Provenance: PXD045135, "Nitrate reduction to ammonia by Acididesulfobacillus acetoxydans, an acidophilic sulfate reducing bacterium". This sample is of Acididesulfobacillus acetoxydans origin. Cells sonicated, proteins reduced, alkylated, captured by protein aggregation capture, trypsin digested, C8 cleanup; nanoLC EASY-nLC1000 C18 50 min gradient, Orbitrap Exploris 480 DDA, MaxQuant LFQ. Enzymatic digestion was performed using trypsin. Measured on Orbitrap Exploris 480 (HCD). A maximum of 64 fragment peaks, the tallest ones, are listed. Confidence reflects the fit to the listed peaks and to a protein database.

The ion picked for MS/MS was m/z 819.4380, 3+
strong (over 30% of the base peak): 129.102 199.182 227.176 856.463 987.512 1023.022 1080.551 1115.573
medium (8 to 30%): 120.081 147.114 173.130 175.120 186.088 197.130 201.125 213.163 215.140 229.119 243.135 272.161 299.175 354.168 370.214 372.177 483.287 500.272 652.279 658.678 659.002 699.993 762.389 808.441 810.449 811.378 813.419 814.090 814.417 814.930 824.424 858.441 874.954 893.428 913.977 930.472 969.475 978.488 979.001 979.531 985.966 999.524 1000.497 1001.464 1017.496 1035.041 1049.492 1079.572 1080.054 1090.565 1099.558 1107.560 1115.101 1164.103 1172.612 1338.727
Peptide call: ILANAPQTNMRDTETELLNALK
How sure: 0.90
Also possible: none found
Mods: none | Theoretical neutral mass: 2455.2741 Da | Precursor mass error: +7.4 ppm | Explained intensity: 45% | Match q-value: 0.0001 | From protein: Molybdate/tungstate-binding protein WtpA (DEACI_1418, A0A8S0X4U6) | Organism: Acididesulfobacillus acetoxydans
Peaks accounted for:
mz,ion
147.114,y1
824.424,y14++
874.954,y15++
987.512,y17++
1023.022,y18++
1080.054,y19++
1115.573,y20++
227.176,b2
483.287,b5
893.428,b16++
129.102,y1-H2O
930.472,y16-NH3++
978.488,y17-H2O++
979.001,y17-NH3++
199.182,a2
813.419,p-H2O+++
299.175,int. LAN
1080.551,y19++ M+1